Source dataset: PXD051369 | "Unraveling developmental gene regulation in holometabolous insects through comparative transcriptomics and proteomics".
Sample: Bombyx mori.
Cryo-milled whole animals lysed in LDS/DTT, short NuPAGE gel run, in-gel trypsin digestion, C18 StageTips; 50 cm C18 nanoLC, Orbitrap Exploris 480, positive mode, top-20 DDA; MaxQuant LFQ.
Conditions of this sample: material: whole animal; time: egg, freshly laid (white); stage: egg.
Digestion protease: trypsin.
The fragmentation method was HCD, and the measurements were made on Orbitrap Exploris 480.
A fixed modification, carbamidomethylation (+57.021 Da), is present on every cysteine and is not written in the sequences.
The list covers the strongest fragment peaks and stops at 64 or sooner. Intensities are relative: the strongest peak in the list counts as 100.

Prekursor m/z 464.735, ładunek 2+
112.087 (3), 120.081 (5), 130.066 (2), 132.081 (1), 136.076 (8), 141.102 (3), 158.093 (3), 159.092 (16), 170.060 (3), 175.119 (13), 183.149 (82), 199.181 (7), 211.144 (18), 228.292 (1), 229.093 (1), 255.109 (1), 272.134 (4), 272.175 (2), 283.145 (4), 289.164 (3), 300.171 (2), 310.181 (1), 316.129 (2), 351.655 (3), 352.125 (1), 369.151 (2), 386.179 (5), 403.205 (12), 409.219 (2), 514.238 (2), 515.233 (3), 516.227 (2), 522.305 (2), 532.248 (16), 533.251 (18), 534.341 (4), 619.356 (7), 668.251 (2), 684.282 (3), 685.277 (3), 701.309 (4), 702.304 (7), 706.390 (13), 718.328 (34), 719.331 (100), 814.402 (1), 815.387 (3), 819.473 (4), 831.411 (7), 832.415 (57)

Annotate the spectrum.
{"y1+ +R": 175.119, "y2+ +N": 289.164, "y3+ +N": 403.205, "y4+ +E": 532.248, "y5+ +W": 718.328, "y6+ +L": 831.411, "b2+ +PL": 211.144, "y1-NH3+": 158.093, "y2-NH3+": 272.134, "y3-NH3+": 386.179, "y4-H2O+": 514.238, "a2+": 183.149, "NN internal": 229.093, "LW-CO internal": 272.175, "LW internal": 300.171, "WE internal": 316.129, "Imm-R-NH3": 112.087, "Imm-W": 159.092}

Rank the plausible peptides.
1) PLWENNR, 0.99

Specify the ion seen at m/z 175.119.
m/z 175.119 represents y1+, namely the last residue (R), charge 1+.

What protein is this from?
30K protein 8 (100146102, H9J4M4), residues 155 to 161 (other genes whose proteins hold it: 3).

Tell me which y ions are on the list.
y1, y2, y3, y4, y5 and y6.

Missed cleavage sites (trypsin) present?
There are none.